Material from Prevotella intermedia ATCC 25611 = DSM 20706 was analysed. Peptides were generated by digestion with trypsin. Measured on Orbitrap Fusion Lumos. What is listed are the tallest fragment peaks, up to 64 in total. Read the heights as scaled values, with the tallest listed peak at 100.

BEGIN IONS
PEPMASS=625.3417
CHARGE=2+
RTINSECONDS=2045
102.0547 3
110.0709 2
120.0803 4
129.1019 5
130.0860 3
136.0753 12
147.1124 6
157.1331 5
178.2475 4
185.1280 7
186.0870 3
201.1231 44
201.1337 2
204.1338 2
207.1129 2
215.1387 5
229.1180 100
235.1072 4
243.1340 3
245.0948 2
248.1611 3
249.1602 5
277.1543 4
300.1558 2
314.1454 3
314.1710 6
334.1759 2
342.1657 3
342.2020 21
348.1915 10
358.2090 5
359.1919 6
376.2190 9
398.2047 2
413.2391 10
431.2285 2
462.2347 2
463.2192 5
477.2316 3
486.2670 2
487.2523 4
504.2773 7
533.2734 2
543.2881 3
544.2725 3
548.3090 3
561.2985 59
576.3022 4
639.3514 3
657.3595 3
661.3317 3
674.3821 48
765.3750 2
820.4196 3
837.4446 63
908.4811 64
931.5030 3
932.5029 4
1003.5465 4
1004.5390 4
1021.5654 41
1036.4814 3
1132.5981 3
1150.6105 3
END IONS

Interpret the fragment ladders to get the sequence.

The precursor is at m/z 625.3417, its charge is 2+, and its neutral mass is 1248.669 Da.

Take water plus a proton (19.018) as the start and read the y series from the C-terminus:
y1 147.1124: +128.0946 = K
y2 248.1611: +101.0487 = T
y3 376.2190: +128.0579 = Q
y4 504.2773: +128.0583 = Q
y5 561.2985: +57.0212 = G
y6 674.3821: +113.0836 = L/I
y7 837.4446: +163.0625 = Y
y8 908.4811: +71.0365 = A
y9 1021.5654: +113.0843 = L/I
y10 1150.6105: +129.0451 = E
Gap from the last y ion to MH+: 99.07 = V

With a proton (1.007) as the starting point, the b ladder from the N-terminus reads:
b2 229.1180: +228.1107 = perhaps D + L/I, or E + V, or M + P (order unknown)
b3 342.2020: +113.0840 = L/I
b4 413.2391: +71.0371 = A
b5 576.3022: +163.0631 = Y

Calculated mass 1248.671 Da; matched peptide VEIAYIGQQTK. These steps cannot tell L from I.

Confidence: firm, 99%
Labelled peaks: 102.05 is immonium E, 129.10 is y1-18, 130.09 is y1-17, 136.08 is immonium Y, 147.11 is y1, 157.13 is internal IA-28, 185.13 is internal IA, 186.09 is internal GQ, 201.12 is a2, 207.11 is internal AY-28, 215.14 is internal EI-28, 229.12 is b2, 235.11 is internal AY, 243.13 is internal EI, 248.16 is y2, 249.16 is internal YI-28, 277.15 is internal YI, 314.15 is internal GQQ, 314.17 is internal EIA, 334.18 is internal YIG, 342.20 is b3, 348.19 is internal IAY, 358.21 is y3-18, 359.19 is y3-17, 376.22 is y3, 413.24 is b4, 462.23 is internal YIGQ, 477.23 is internal EIAY, 486.27 is y4-18, 487.25 is y4-17, 504.28 is y4, 543.29 is y5-18, 544.27 is y5-17, 548.31 is a5, 561.30 is y5, 576.30 is b5, 657.36 is y6-17, 674.38 is y6, 820.42 is y7-17, 837.44 is y7, 908.48 is y8, 1004.54 is y9-17, 1021.57 is y9, 1132.60 is y10-18, 1150.61 is y10